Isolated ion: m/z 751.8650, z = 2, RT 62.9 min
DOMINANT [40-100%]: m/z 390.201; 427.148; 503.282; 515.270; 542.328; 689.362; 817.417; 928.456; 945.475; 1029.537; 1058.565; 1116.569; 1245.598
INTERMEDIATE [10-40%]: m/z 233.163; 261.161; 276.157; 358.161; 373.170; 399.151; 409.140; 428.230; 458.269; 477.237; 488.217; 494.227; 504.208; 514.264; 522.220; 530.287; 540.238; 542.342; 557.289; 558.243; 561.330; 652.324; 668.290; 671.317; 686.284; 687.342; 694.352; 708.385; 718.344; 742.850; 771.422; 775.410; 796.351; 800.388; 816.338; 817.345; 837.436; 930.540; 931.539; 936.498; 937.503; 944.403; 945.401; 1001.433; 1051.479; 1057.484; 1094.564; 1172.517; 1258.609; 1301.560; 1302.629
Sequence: EAN(deam)ELQQWINEK (98%)
Formula: C65H99N17O24
Calculated mass: 1501.7049 Da
Mass error: +7.0 ppm
Explained intensity: 46%
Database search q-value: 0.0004
Source protein: Spectrin alpha chain, non-erythrocytic 1 (SPTAN1, Q13813)
Protein's organism: Homo sapiens
Order not shown by the fragments: N3-E4, E11-K12
Fragment annotation: 276.157 y2+; 358.161 N(deam)EL internal; 373.170 y3-NH3+; 390.201 y3+; 427.148 b4-H2O+; 428.230 QWI internal; 503.282 y4+; 540.238 b5-H2O+; 558.243 b5+; 668.290 b6-H2O+; 687.342 y11++; 689.362 y5+; 742.850 parent-H2O++; 796.351 b7-H2O+; 800.388 y6-NH3+; 817.417 y6+; 928.456 y7-NH3+; 945.475 y7+; 1058.565 y8+; 1302.629 y10+

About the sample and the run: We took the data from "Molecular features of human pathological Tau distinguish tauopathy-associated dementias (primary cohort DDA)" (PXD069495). The analysed material came from Homo sapiens. Recorded for this sample: material: cerebral cortex; clinical group: chronic traumatic encephalopathy; extract: sarkosyl-insoluble fraction. Digest: trypsin. MS used: timsTOF Pro.